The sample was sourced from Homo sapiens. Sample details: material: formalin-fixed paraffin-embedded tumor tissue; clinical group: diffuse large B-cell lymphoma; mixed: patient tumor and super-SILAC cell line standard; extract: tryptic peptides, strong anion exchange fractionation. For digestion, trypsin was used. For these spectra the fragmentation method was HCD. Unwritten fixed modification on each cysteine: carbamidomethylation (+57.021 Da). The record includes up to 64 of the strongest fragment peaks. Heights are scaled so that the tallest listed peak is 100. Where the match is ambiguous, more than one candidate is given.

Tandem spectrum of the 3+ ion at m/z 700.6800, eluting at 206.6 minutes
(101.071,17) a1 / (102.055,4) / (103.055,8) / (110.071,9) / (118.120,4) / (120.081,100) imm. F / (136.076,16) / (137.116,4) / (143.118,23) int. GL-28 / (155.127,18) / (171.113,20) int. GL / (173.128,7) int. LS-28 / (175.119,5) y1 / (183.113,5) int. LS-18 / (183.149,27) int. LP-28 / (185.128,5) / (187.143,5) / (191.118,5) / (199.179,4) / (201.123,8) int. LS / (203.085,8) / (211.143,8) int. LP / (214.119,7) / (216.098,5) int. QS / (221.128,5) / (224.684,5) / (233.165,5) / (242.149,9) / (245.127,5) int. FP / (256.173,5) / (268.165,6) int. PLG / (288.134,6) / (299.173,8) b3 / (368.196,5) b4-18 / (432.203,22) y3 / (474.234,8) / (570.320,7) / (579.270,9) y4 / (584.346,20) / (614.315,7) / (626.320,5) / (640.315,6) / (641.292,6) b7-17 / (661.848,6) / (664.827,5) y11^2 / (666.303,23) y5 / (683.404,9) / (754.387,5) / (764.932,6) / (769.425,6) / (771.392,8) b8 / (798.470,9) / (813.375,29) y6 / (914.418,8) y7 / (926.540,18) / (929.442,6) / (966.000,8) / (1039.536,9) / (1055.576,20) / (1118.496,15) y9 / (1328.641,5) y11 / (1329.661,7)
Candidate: QGLSGQSLPLGFTFSFPCR via the M+1 peak
Conf.: 50%
Close rivals: QGLSGQ(deam)SLPLGFTFSFPCR (25%); Q(deam)GLSGQSLPLGFTFSFPCR (10%)
Protein match: Hexokinase-3 (HK3, P52790)
Protein positions: 595-613